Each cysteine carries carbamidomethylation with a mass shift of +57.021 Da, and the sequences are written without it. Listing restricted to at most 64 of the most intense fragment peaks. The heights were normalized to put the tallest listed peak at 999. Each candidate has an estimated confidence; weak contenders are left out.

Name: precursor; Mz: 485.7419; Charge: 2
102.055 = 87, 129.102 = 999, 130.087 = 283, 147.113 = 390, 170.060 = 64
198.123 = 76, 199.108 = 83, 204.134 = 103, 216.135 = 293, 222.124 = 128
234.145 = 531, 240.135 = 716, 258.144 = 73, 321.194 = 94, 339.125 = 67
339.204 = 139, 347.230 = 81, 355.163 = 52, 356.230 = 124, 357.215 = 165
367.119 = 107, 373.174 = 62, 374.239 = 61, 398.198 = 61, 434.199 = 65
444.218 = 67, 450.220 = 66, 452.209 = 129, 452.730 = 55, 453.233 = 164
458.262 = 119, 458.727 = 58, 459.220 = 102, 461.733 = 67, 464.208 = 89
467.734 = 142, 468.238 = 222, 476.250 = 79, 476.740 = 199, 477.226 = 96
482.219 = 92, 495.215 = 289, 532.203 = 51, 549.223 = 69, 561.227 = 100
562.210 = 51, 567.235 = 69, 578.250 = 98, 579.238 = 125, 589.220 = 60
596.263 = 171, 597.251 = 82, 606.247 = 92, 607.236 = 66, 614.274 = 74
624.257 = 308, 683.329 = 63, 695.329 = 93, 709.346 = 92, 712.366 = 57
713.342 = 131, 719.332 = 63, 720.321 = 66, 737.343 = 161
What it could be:
* EKVNELSK plus an aluminium ion in place of three protons (+23.958 Da), site not determined (confidence 90%)
Protein: Alpha-S1-casein (CSN1S1, P02662); Taxon: Bos taurus
Peaks accounted for: 102.055: a_1 | 129.102: y_1-18 | 130.087: y_1-17 | 147.113: y_1 | 216.135: y_2-18 | 234.145: y_2 | 240.135: b_2-18 | 258.144: b_2 | 339.204: b_3-18 | 347.230: y_3 | 357.215: b_3 | 367.119: internal-VNE(al) | 476.740: precursor-18^2 | 477.226: precursor-17^2 | 482.219: y_4-18 | 495.215: internal-KVNE(al) | 596.263: y_5-18 | 597.251: y_5-17 | 606.247: b_5-18 | 607.236: b_5-17 | 614.274: y_5 | 624.257: b_5 | 695.329: y_6-18 | 709.346: a_6 | 713.342: y_6 | 719.332: b_6-18 | 720.321: b_6-17 | 737.343: b_6

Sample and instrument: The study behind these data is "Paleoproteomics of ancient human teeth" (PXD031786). Source organism: Homo sapiens. Sample details: material: ancient tooth. The proteins were cleaved with trypsin. Spectrometer: Orbitrap Exploris 480.